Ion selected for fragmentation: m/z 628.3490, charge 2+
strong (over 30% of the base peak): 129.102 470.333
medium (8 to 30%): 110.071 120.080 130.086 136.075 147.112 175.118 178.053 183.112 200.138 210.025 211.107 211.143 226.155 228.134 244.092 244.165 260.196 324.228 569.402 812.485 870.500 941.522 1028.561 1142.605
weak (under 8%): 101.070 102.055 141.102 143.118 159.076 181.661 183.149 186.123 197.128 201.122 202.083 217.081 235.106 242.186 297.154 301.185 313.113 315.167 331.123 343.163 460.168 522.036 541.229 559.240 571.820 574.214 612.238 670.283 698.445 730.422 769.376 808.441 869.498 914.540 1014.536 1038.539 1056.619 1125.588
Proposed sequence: INSENEVPILK
Certainty: firm
Close rivals: none close
Chemical formula: C55H94N14O19; Calculated monoisotopic mass: 1254.6820 Da; Precursor mass error: +1.2 ppm; Share of listed intensity explained: 66%; Bonds covered: 9 of 10; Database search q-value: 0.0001; Source protein: Centrosomal protein of 170 kDa protein B (Cep170b, Q80U49); Residues: 1461-1471; Measured neutral mass: 1254.683 Da
Peak labels: 102.055: immonium E, 129.102: y1-H2O, 130.086: y1-NH3, 147.112: y1, 183.149: internal PI-CO, 197.128: internal VP, 200.138: a2, 202.083: internal NS, 211.107: b2-NH3, 211.143: internal PI, 217.081: internal SE, 228.134: b2, 242.186: y2-H2O, 244.092: internal EN, 260.196: y2, 297.154: b3-H2O, 313.113: internal NSE-H2O, 315.167: b3, 324.228: internal PIL, 331.123: internal NSE, 343.163: internal NEV, 460.168: internal SENE, 470.333: y4, 541.229: b5-NH3, 569.402: y5, 698.445: y6, 812.485: y7, 941.522: y8, 1028.561: y9, 1142.605: y10

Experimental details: This one is from Mus musculus. Experimental condition: material: keratinocytes; genotype: Cre-inducible TurboID-MAP3K1 transgenic. Enzymatic digestion was performed using trypsin. Spectra were acquired by HCD fragmentation; the instrument was Orbitrap Eclipse.